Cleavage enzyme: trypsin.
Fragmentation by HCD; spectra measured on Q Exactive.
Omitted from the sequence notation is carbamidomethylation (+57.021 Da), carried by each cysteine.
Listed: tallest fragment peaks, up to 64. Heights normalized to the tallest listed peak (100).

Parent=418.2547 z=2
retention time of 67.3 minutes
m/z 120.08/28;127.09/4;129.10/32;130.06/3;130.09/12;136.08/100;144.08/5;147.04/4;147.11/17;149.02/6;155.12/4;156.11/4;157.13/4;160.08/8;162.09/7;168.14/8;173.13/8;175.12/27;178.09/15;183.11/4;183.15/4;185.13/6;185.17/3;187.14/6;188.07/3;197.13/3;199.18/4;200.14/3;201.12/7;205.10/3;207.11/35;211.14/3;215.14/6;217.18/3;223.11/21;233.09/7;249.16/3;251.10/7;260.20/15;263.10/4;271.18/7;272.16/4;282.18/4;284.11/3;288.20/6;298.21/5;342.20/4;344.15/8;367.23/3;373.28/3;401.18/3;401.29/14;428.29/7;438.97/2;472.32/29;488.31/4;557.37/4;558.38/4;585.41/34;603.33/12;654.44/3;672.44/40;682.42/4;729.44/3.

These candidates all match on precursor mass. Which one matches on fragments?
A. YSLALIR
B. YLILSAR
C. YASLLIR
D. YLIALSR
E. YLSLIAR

Which one? A, YSLALIR. Count of matched b and y ions: 7 for A, 2 for B, 4 for C, 2 for D and 3 for E.

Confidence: 0.99
Fragment matches:
136.08 → Y immonium
157.13 → LA-CO internal
173.13 → SL-CO internal
175.12 → y1
183.11 → SL-H2O internal
185.13 → LA internal
201.12 → SL internal
223.11 → a2
233.09 → b2-H2O
251.10 → b2
271.18 → y2-NH3
272.16 → SLA internal
288.20 → y2
298.21 → LAL internal
401.29 → y3
472.32 → y4
585.41 → y5
654.44 → y6-H2O
672.44 → y6